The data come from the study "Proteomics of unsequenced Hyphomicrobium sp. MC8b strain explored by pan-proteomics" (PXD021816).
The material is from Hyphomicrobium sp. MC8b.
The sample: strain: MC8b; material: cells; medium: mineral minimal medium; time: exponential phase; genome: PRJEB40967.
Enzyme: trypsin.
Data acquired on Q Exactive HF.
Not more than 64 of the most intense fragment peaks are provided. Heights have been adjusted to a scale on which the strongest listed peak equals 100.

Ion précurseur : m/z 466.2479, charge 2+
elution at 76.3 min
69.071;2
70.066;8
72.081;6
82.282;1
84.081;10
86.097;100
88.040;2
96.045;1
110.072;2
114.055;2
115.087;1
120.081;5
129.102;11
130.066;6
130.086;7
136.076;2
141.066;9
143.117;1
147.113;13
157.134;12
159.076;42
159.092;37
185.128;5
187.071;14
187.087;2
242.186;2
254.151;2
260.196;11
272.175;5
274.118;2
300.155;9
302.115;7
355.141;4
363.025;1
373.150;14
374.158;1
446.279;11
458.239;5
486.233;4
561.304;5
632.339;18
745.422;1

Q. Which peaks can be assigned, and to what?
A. imm(K-NH3) = 84.081, imm(L/I) = 86.097, a1+ = 88.040, y1-H2O+ = 129.102, y1-NH3+ = 130.086, y1+ = 147.113, internal AI-CO = 157.134, a2+ = 159.076, imm(W) = 159.092, internal AI = 185.128, b2+ = 187.071, y2-H2O+ = 242.186, y2+ = 260.196, internal DW-CO = 274.118, b3+ = 300.155, internal DW = 302.115, internal ADW = 373.150, y3+ = 446.279, internal IADW = 486.233, y4+ = 561.304, y5+ = 632.339, y6+ = 745.422

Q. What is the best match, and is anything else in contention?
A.
* DAIADWLK (confidence 99%)

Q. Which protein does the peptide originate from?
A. YfdX protein (SAMN04488557_1065, A0A1I7N219, Hyphomicrobium facile), residues 33 to 40 (not unique: other genes encoding it, 1).

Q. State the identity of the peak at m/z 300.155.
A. The ion observed at m/z 300.155 is b3+. It represents the first 3 residues (DAI), charge 1+.

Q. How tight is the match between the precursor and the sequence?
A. With a calculated m/z of 466.2478, the error comes to +0.2 ppm.

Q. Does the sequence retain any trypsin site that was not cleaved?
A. It has none.